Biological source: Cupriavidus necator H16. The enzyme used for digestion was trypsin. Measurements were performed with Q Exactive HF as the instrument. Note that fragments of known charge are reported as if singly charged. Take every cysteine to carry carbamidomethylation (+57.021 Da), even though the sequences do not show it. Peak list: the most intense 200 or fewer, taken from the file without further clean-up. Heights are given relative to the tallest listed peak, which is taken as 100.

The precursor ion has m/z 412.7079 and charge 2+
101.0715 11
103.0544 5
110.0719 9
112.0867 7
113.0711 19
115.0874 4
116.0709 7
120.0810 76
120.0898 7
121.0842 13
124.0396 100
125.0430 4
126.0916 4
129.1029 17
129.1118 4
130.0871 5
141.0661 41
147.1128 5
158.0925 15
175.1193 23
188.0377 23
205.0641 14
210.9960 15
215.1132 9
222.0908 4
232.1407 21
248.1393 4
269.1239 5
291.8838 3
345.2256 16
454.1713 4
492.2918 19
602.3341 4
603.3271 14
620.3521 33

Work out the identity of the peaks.
175.1193 y1+ +R, 232.1407 y2+ +G, 345.2256 y3+ +L, 492.2918 y4+ +F, 620.3521 y5+ +Q, 205.0641 b2+ +GM[Oxidation], 158.0925 y1-NH3+, 215.1132 y2-NH3+, 603.3271 y5-NH3+, 141.0661 b2-CH4SO+, 269.1239 b3-CH4SO+, 101.0715 Q immonium, 112.0867 R-NH3 immonium, 120.0810 F immonium, 121.0842 F immonium iso1

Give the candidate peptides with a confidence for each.
GM[Oxidation]QFLGR (very strong)

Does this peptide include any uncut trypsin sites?
Missed sites: 0.

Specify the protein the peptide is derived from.
ATP synthase gamma chain (atpG, Q0K5M6), residues 122 to 128.